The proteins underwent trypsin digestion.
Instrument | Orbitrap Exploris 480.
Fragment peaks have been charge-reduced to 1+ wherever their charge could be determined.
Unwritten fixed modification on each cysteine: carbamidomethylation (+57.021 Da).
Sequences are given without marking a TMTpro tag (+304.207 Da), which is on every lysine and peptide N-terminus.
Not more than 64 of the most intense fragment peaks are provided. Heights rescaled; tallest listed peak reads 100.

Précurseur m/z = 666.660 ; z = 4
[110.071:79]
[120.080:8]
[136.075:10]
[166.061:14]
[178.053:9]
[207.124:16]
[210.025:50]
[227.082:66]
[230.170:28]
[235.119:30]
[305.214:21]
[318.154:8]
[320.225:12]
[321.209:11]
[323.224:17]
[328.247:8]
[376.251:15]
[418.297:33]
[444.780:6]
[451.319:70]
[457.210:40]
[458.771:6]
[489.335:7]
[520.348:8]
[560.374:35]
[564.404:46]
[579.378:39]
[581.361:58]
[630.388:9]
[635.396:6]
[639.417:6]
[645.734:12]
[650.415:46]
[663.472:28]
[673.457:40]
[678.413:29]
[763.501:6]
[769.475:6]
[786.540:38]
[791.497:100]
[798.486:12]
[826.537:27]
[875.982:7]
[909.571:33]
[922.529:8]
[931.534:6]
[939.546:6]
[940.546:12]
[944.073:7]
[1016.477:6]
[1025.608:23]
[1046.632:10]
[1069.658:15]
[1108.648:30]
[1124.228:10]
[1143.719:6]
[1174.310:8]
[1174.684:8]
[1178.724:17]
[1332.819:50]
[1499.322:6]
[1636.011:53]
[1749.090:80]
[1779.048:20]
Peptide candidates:
- ALALLPADTRPIVIHQAGAK, probability 0.99
Mods: only the fixed ones | Theoretical neutral mass: 2662.6143 Da | Explained intensity: 35% | Bond coverage: 11 of 19 | Measured neutral mass: 2662.611 Da | Order not shown by the fragments: P6-D8, T9-V13, H15-Q16, G18-A19
Identified fragments:
[110.071:79] = imm. H
[120.080:8] = ?
[136.075:10] = ?
[166.061:14] = ?
[178.053:9] = ?
[207.124:16] = ?
[210.025:50] = ?
[227.082:66] = ?
[230.170:28] = ?
[235.119:30] = ?
[305.214:21] = tag ion
[318.154:8] = ?
[320.225:12] = ?
[321.209:11] = ?
[323.224:17] = ?
[328.247:8] = ?
[376.251:15] = b1
[418.297:33] = ?
[444.780:6] = ?
[451.319:70] = y1
[457.210:40] = ?
[458.771:6] = ?
[489.335:7] = b2
[520.348:8] = ?
[560.374:35] = b3
[564.404:46] = ?
[579.378:39] = y3
[581.361:58] = ?
[630.388:9] = ?
[635.396:6] = ?
[639.417:6] = ?
[645.734:12] = ?
[650.415:46] = y4
[663.472:28] = ?
[673.457:40] = b4
[678.413:29] = ?
[763.501:6] = ?
[769.475:6] = ?
[786.540:38] = b5
[791.497:100] = ?
[798.486:12] = ?
[826.537:27] = ?
[875.982:7] = ?
[909.571:33] = ?
[922.529:8] = ?
[931.534:6] = ?
[939.546:6] = y15^2+
[940.546:12] = ?
[944.073:7] = ?
[1016.477:6] = ?
[1025.608:23] = ?
[1046.632:10] = ?
[1069.658:15] = b8
[1108.648:30] = ?
[1124.228:10] = ?
[1143.719:6] = ?
[1174.310:8] = ?
[1174.684:8] = ?
[1178.724:17] = ?
[1332.819:50] = ?
[1499.322:6] = ?
[1636.011:53] = b13
[1749.090:80] = b14
[1779.048:20] = ?